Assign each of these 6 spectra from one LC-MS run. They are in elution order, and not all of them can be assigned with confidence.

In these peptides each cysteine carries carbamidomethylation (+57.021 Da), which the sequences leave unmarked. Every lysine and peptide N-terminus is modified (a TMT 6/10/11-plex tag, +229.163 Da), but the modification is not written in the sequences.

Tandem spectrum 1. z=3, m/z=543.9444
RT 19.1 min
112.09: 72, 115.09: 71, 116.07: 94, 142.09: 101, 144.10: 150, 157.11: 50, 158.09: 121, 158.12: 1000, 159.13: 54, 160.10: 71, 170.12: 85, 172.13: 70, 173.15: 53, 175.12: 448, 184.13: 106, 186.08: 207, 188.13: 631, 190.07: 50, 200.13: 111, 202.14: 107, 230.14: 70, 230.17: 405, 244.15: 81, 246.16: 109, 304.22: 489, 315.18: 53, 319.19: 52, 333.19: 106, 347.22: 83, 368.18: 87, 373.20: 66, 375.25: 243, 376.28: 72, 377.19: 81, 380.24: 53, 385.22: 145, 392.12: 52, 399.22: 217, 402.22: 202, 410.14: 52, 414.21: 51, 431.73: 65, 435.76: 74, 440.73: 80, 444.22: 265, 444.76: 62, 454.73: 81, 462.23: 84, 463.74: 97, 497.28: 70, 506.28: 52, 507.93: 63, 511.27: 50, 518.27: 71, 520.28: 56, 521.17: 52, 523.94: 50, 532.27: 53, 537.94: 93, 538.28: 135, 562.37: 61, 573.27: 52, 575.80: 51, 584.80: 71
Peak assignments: {"y(1)": 175.12, "y(2)": 246.16, "y(3)": 333.19, "y(4)": 462.23, "b(2)": 402.22, "b(3)^2+": 380.24, "b(4)^2+": 463.74, "b(5)^2+": 520.28, "b(6)^2+": 584.80, "y(1)-H2O": 157.11, "y(1)-NH3": 158.09, "y(3)-H2O": 315.18, "y(4)-H2O": 444.22, "y(5)-H2O": 573.27, "b(4)-H2O^2+": 454.73, "b(5)-H2O^2+": 511.27, "b(6)-H2O^2+": 575.80, "prec-H2O^3+": 537.94, "immonium R-NH3": 112.09, "tag ion": 230.17, "prec-H2O^3+ 13C": 538.28}
Candidates, best first:
* GDKEIEESAR, carrying a calcium ion in place of two protons (+37.947 Da) at an undetermined site, probability 90%

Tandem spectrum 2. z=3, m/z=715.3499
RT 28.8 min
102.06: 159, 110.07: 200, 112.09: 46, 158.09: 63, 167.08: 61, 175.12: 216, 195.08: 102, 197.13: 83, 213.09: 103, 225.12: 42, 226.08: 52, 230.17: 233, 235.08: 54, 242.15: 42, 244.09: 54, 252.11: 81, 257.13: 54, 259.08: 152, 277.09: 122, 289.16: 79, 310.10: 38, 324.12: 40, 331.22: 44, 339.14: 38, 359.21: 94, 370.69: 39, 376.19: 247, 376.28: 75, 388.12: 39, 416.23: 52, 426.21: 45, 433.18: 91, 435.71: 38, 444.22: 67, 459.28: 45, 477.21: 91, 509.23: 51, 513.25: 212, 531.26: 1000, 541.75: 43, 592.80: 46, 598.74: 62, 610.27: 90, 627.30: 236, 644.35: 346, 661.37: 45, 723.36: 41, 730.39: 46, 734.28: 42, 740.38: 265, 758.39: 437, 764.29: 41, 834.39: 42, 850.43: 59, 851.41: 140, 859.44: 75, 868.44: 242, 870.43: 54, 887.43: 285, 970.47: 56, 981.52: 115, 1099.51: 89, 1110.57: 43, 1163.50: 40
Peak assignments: {"y(1)": 175.12, "y(2)": 289.16, "y(3)": 376.19, "y(4)": 513.25, "y(4)^2+": 257.13, "y(5)": 627.30, "y(6)": 740.38, "y(6)^2+": 370.69, "y(7)": 868.44, "y(8)": 981.52, "y(9)": 1110.57, "b(1)": 359.21, "b(2)": 416.23, "b(3)": 531.26, "b(4)": 644.35, "b(5)": 758.39, "b(6)": 887.43, "b(8)": 1163.50, "y(1)-NH3": 158.09, "y(5)-NH3": 610.27, "y(6)-NH3": 723.36, "y(7)-H2O": 850.43, "y(7)-NH3": 851.41, "y(7)-NH3^2+": 426.21, "b(7)-CH4SO": 970.47, "b(8)-CH4SO": 1099.51, "a(1)": 331.22, "a(5)": 730.39, "a(6)": 859.44, "internal NE-H2O": 226.08, "internal IQ": 242.15, "internal NE": 244.09, "internal NH": 252.11, "internal EM(+15.99)-H2O": 259.08, "internal EM(+15.99)": 277.09, "internal NHS": 339.14, "immonium E": 102.06, "immonium H": 110.07, "immonium R-NH3": 112.09, "tag ion": 230.17}
Candidates, best first:
* EGDLNEM(+15.99)EIQLNHSNR, probability 99%
Mass error: +5.2 ppm | Intensity explained: 81% | Order not shown by the fragments: none

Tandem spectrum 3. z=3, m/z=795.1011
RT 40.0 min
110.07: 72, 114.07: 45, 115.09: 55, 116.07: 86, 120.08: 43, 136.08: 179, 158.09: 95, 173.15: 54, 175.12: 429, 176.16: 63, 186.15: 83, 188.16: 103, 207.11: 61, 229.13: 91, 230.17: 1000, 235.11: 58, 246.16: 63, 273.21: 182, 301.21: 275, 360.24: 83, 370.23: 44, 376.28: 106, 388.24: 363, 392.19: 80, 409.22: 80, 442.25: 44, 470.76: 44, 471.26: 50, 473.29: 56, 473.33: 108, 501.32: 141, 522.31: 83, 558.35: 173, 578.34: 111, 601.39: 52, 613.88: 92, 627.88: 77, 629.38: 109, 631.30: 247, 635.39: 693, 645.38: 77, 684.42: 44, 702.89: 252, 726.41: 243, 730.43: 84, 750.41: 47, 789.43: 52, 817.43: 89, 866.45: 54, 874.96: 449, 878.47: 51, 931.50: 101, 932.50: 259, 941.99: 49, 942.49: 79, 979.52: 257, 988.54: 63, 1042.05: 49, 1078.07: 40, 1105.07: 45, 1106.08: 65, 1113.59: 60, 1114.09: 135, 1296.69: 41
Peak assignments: {"y(1)": 175.12, "y(2)": 246.16, "y(3)": 409.22, "y(4)": 522.31, "y(5)": 635.39, "y(6)": 750.41, "y(7)": 878.47, "y(8)": 979.52, "y(10)^2+": 726.41, "y(15)^2+": 941.99, "y(17)^2+": 1042.05, "b(1)": 301.21, "b(2)": 388.24, "b(3)": 501.32, "b(4)": 558.35, "b(5)": 629.38, "b(6)": 730.43, "b(8)": 932.50, "b(9)^2+": 645.38, "b(10)^2+": 702.89, "b(13)^2+": 874.96, "b(14)^2+": 931.50, "y(1)-NH3": 158.09, "y(2)-NH3": 229.13, "y(3)-NH3": 392.19, "b(2)-H2O": 370.23, "b(13)-NH3^2+": 866.45, "a(1)": 273.21, "a(2)": 360.24, "a(3)": 473.33, "a(5)": 601.39, "prec-NH3^3+": 789.43, "internal YA-CO": 207.11, "internal YA": 235.11, "internal N(+0.98)K": 473.29, "immonium Y": 136.08, "tag ion": 230.17, "y(15)^2+ 13C": 942.49}
Candidates, best first:
* ASIGATSN(+0.98)KDTQDILYAR, probability 99%
Mass error: +0.8 ppm | Intensity explained: 77% | Order not shown by the fragments: S7-N8

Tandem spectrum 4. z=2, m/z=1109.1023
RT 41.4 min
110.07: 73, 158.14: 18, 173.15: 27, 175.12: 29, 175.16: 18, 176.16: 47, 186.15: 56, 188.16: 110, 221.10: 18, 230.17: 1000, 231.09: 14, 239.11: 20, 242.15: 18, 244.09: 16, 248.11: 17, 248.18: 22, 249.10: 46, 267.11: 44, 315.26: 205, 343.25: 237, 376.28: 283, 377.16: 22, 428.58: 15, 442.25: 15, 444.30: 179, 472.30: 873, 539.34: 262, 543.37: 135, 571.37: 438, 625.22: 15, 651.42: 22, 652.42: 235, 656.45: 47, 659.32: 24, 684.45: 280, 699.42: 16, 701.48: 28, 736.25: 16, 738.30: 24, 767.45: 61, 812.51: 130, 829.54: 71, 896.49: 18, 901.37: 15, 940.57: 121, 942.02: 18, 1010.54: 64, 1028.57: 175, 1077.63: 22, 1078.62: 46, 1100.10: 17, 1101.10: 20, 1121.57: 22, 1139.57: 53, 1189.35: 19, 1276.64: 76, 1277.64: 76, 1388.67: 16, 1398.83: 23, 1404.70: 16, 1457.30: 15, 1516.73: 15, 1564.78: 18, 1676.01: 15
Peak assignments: {"y(1)": 376.28, "y(2)": 539.34, "y(3)": 652.42, "y(4)": 767.45, "y(5)": 896.49, "y(6)": 1010.54, "y(7)": 1139.57, "y(8)": 1276.64, "y(9)": 1404.70, "b(1)": 343.25, "b(2)": 472.30, "b(3)": 571.37, "b(4)": 684.45, "b(5)": 812.51, "b(6)": 940.57, "b(7)": 1077.63, "b(11)": 1564.78, "y(7)-H2O": 1121.57, "a(1)": 315.26, "a(2)": 444.30, "a(3)": 543.37, "a(4)": 656.45, "prec-NH3^2+": 1100.10, "internal HE-CO": 239.11, "internal LQ": 242.15, "internal EN": 244.09, "internal HE-H2O": 249.10, "internal HE": 267.11, "immonium H": 110.07, "tag ion": 230.17, "b(7) 13C": 1078.62, "y(8) 13C": 1277.64}
Candidates, best first:
* IEVLQQHENEDIYK via the M+1 peak, probability 99%
Intensity explained: 84% | Order not shown by the fragments: none

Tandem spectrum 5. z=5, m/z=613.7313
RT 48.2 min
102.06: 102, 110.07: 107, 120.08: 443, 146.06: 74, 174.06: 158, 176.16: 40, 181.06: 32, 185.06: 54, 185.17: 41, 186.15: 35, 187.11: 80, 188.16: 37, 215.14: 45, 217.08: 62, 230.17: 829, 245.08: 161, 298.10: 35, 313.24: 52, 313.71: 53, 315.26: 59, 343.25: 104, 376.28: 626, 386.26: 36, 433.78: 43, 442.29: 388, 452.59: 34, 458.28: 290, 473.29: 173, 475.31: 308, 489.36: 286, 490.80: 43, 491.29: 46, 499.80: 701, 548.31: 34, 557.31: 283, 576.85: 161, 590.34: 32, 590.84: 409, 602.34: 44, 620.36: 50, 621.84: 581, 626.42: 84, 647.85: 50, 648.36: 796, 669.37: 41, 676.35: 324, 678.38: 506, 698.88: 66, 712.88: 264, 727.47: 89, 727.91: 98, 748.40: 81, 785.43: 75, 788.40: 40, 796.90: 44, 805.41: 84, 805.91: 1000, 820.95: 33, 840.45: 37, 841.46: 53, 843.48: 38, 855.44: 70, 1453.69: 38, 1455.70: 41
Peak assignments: {"y(1)": 376.28, "y(2)": 489.36, "y(3)": 626.42, "y(3)^2+": 313.71, "y(4)": 727.47, "y(5)^2+": 442.29, "y(6)^2+": 499.80, "y(7)^2+": 557.31, "y(8)^2+": 621.84, "y(9)^2+": 678.38, "y(9)^3+": 452.59, "y(10)^2+": 727.91, "y(11)^2+": 785.43, "y(12)^2+": 820.95, "b(1)": 343.25, "b(2)": 458.28, "b(3)": 676.35, "b(5)^2+": 590.84, "b(6)^2+": 648.36, "b(7)^2+": 712.88, "b(8)^2+": 748.40, "b(9)^2+": 805.91, "b(10)^2+": 855.44, "y(5)-NH3^2+": 433.78, "y(6)-H2O^2+": 490.80, "y(6)-NH3^2+": 491.29, "y(7)-H2O^2+": 548.31, "y(9)-H2O^2+": 669.37, "b(4)-H2O": 805.41, "b(9)-H2O^2+": 796.90, "a(1)": 315.26, "internal DE-CO": 217.08, "internal DE": 245.08, "internal KD": 473.29, "internal KDE": 602.34, "internal FKD": 620.36, "immonium E": 102.06, "immonium H": 110.07, "immonium F": 120.08, "tag ion": 230.17}
Candidates, best first:
* IDW(+31.99)FKDEADVLEDDRTHIK, probability 90%
Mass error: +2.6 ppm | Intensity explained: 86% | Order not shown by the fragments: F4-K5

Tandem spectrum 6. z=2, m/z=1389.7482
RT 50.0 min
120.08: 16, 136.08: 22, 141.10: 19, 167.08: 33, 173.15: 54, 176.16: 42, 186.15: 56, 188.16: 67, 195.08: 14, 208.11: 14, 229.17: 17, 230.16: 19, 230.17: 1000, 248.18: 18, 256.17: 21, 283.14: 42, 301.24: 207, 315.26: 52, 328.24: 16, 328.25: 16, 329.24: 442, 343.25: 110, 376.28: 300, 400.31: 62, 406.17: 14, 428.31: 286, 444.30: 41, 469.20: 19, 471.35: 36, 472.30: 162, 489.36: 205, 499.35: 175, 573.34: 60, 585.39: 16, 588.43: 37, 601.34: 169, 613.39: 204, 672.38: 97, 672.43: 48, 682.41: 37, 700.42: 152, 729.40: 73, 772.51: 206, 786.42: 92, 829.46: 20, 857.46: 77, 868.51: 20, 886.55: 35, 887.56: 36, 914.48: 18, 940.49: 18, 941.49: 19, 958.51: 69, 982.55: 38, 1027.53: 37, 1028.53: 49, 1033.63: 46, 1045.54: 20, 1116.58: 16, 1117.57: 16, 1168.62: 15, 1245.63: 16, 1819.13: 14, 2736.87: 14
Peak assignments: {"y(1)": 376.28, "y(2)": 489.36, "y(3)": 588.43, "y(5)": 772.51, "y(6)": 886.55, "y(7)": 1033.63, "b(1)": 329.24, "b(2)": 428.31, "b(3)": 499.35, "b(4)": 613.39, "b(5)": 700.42, "b(7)": 868.51, "b(8)": 982.55, "b(10)": 1168.62, "b(5)-H2O": 682.41, "a(1)": 301.24, "a(2)": 400.31, "a(3)": 471.35, "a(4)": 585.39, "a(5)": 672.43, "internal PAN": 283.14, "internal PANAD": 469.20, "immonium F": 120.08, "immonium Y": 136.08, "tag ion": 230.17, "y(6) 13C": 887.56}
Candidates, best first:
* VVANSPANADYQ(+0.98)ERFNPSVLK, probability 80%
* VVANSPANADYQERFNPSVLK via the M+1 peak, probability 10%
The 1 Da shift has two readings: isotope or deamidation.

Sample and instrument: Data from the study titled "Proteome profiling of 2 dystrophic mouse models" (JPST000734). The sample was sourced from Mus musculus. Conditions of this sample: strain: C57BL/6 background; material: tibialis anterior muscle; health: mixed: healthy and Duchenne muscular dystrophy models; time: 80 weeks of age; multiplexed genotypes: wild type, mdx, mdx52 (3 mice each); fraction: IEF fraction 43. Protein digestion was performed with trypsin. The instrument in this experiment was Q Exactive; ions were fragmented by HCD.